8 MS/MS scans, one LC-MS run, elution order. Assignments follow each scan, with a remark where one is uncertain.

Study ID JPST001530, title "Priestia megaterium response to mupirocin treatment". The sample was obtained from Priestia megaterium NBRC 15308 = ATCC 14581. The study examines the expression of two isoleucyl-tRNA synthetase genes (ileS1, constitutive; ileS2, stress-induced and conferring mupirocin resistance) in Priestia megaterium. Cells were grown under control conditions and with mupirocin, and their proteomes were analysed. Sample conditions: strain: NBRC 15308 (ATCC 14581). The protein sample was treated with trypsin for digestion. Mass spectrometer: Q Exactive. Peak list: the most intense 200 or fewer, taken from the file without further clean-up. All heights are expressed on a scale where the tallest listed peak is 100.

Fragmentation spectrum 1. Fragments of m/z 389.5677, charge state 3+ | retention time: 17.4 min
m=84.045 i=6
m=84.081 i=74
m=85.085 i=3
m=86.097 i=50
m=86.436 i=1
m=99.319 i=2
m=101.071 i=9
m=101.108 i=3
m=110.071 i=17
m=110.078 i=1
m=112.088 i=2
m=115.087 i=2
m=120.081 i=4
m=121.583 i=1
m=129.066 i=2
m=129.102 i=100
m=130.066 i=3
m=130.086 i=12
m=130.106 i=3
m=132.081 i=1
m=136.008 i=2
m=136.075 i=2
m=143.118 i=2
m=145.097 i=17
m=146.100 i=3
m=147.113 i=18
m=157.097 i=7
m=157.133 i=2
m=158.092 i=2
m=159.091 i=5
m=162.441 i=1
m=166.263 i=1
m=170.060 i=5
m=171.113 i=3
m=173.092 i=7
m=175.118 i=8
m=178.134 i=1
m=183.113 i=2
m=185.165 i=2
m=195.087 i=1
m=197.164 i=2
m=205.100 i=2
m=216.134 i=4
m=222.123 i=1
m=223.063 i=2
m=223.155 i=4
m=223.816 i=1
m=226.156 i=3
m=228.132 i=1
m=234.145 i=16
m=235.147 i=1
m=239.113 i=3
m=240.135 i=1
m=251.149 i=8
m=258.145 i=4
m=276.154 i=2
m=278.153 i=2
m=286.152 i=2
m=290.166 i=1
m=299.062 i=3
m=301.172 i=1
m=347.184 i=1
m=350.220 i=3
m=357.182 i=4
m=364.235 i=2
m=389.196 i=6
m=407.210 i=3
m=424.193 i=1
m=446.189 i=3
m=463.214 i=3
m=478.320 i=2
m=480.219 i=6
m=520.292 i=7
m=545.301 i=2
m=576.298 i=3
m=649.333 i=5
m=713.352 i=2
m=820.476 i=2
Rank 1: IKVLHINDSK - moderate
Identified fragments: 147.11 y1 +K, 234.15 y2 +S, 463.21 y4 +ND, 576.30 y5 +I, 713.35 y6 +H, 357.18 y6++, 276.15 y7+++ +L, 129.10 y1-H2O, 130.09 y1-NH3, 216.13 y2-H2O, 446.19 y4-NH3, 350.22 int VLH, 364.24 int LHI, 480.22 int HIND, 84.08 imm. K-NH3, 86.10 imm. L/I, 101.11 imm. K, 110.07 imm. H, 85.09 imm. K-NH3 13C, 130.11 y1-H2O 13C, 235.15 y2 13C

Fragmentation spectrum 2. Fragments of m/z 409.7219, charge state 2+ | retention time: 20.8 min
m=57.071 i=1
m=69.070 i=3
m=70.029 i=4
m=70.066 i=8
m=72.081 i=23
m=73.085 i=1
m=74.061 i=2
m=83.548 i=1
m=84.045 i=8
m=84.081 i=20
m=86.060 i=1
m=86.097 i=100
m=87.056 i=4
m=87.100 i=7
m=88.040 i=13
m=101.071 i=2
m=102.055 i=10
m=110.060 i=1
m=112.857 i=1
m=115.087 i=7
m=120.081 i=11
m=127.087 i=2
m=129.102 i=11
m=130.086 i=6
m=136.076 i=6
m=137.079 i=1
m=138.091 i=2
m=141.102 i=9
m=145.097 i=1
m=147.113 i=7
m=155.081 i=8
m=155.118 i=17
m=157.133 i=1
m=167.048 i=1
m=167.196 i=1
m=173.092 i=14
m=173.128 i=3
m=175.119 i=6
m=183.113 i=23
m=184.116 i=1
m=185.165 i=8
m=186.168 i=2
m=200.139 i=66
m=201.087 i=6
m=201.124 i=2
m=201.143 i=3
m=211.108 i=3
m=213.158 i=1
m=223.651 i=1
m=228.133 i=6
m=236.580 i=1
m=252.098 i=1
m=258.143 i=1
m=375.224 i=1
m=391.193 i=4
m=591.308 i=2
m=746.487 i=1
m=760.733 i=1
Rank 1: not identified

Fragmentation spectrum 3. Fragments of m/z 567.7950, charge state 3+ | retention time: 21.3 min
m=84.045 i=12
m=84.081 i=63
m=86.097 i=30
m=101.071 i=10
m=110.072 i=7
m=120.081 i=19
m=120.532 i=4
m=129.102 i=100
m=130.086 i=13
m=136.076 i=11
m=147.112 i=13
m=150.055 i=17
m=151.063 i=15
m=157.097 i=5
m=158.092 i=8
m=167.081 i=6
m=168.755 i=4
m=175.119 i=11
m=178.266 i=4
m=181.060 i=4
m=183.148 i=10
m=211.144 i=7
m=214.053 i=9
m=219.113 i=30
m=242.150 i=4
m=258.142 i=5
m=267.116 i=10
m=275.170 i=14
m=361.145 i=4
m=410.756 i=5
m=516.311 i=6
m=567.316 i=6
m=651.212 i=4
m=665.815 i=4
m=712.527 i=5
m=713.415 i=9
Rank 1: unidentified

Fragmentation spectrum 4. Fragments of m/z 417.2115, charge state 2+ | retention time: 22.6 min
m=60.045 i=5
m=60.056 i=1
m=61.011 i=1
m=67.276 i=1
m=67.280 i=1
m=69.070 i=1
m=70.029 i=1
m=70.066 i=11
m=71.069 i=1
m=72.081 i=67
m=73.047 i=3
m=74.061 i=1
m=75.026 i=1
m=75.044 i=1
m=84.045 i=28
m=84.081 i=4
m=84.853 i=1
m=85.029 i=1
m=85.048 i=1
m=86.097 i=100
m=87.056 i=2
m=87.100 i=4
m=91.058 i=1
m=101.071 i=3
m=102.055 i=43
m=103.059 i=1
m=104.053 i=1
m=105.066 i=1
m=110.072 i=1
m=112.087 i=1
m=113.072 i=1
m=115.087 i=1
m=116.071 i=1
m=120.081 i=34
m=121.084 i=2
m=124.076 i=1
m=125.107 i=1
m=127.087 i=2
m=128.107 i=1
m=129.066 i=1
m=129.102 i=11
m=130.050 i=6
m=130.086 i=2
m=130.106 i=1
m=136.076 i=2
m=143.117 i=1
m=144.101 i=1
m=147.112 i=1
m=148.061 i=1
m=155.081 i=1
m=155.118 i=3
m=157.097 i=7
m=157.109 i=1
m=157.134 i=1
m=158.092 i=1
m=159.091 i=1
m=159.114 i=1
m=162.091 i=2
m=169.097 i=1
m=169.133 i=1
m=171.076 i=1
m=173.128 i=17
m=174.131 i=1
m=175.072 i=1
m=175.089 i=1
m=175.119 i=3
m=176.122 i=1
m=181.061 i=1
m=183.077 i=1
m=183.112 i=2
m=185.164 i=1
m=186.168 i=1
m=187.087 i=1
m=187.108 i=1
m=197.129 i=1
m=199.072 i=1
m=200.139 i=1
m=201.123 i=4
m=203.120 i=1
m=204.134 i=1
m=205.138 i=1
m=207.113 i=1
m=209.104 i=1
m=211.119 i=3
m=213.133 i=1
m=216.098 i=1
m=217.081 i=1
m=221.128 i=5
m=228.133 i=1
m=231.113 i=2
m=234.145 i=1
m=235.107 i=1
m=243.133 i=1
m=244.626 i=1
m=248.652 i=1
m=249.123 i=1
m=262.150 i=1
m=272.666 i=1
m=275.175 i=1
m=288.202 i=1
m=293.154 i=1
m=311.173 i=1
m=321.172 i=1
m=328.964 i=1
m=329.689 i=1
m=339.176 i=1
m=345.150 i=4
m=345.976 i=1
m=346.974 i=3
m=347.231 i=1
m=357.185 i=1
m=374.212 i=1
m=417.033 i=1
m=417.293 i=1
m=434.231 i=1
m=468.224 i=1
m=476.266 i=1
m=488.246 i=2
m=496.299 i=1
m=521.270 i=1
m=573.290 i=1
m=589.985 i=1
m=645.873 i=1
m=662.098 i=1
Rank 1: not identified

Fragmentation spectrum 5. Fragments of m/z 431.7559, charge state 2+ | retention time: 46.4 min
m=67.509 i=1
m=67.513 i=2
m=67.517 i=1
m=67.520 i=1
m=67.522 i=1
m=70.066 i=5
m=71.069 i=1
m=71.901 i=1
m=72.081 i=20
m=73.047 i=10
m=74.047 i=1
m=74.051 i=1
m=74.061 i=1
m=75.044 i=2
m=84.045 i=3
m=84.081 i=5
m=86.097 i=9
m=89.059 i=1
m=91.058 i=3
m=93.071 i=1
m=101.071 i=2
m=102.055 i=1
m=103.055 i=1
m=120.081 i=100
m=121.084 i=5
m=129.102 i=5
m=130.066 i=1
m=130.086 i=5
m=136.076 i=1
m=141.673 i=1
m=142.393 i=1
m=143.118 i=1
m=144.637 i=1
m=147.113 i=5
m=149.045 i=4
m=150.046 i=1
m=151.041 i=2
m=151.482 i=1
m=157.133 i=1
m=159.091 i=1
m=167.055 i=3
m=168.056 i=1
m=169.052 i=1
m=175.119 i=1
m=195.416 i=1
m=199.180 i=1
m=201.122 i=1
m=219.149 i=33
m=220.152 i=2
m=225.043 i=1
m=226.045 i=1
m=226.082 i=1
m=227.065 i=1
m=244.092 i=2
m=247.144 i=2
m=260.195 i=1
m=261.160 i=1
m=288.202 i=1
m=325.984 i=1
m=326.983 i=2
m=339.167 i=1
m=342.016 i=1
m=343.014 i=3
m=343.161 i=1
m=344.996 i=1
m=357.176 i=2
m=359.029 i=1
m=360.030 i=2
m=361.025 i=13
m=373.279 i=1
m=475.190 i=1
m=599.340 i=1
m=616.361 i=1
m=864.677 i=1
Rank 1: unidentified

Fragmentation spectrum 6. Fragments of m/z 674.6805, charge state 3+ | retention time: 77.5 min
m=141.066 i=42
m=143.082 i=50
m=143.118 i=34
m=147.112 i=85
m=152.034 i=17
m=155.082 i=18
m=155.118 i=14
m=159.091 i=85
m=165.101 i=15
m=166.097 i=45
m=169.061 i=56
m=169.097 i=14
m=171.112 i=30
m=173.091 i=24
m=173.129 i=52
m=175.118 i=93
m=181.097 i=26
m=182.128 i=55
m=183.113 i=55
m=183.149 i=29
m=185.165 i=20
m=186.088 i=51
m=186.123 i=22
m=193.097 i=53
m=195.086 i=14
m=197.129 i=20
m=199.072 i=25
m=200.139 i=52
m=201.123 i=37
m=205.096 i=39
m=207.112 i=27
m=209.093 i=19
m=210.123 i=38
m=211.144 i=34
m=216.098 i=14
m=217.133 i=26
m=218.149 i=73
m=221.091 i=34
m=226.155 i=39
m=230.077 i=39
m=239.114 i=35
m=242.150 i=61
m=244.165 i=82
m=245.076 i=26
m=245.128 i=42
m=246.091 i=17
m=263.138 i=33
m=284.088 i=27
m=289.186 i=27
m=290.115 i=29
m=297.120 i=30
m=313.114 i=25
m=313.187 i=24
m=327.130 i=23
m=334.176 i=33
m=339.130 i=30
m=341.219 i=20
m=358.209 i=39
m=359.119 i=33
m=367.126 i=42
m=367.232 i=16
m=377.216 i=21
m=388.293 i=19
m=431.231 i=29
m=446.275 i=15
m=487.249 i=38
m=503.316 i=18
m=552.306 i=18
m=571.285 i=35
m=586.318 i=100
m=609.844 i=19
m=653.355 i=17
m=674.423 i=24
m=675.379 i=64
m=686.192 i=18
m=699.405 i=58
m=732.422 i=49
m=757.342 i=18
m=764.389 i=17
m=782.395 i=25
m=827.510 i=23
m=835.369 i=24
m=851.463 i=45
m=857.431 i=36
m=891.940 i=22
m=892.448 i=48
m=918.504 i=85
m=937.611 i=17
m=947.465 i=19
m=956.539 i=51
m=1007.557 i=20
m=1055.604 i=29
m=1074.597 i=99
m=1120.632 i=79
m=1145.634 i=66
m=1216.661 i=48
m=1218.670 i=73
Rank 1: AAFGNDEVYVEKLVENPK - very strong
Chemical formula: C91H140N22O30
Bond coverage: 11 of 17
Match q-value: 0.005
Identified fragments: 147.11 y1 +K, 244.17 y2 +P, 358.21 y3 +N, 487.25 y4 +E, 586.32 y5 +V, 699.41 y6 +L, 827.51 y7 +K, 956.54 y8 +E, 1055.60 y9 +V, 1218.67 y10 +Y, 609.84 y10++, 143.08 b2 +AA, 226.16 y2-H2O

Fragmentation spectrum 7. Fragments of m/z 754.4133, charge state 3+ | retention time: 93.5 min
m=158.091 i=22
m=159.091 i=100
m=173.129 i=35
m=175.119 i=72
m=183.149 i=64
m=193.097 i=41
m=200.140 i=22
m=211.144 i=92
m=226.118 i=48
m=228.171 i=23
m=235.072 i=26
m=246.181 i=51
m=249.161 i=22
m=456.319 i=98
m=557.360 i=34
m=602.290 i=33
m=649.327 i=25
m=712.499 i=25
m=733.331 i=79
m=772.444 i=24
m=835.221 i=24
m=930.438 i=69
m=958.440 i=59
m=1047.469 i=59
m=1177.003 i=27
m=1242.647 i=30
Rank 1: KVLGIEELHMYDLYTPLVK - strong
Chemical formula: C106H169N23O29S
Bond coverage: 5 of 18
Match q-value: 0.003
Identified fragments: 246.18 y2 +VK, 456.32 y4 +PL, 557.36 y5 +T, 1242.65 y10, 228.17 b2 +KV, 211.14 b2-NH3

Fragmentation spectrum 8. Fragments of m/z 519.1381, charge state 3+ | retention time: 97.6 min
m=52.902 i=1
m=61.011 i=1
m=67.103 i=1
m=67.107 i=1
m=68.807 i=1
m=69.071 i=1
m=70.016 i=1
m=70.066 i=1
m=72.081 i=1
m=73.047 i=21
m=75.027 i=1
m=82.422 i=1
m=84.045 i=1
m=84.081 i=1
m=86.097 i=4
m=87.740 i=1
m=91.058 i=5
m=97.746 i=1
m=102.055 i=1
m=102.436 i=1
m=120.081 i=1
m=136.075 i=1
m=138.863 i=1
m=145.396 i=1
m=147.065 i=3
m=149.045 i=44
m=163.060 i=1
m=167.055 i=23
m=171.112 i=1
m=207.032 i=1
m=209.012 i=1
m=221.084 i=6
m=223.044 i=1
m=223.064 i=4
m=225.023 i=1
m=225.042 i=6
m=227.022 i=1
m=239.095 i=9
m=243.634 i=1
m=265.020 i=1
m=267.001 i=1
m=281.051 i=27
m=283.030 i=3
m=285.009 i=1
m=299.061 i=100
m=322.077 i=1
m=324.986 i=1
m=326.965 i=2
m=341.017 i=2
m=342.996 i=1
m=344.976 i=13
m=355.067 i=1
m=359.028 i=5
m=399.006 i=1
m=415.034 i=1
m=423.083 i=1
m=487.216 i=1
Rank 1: no peptide assigned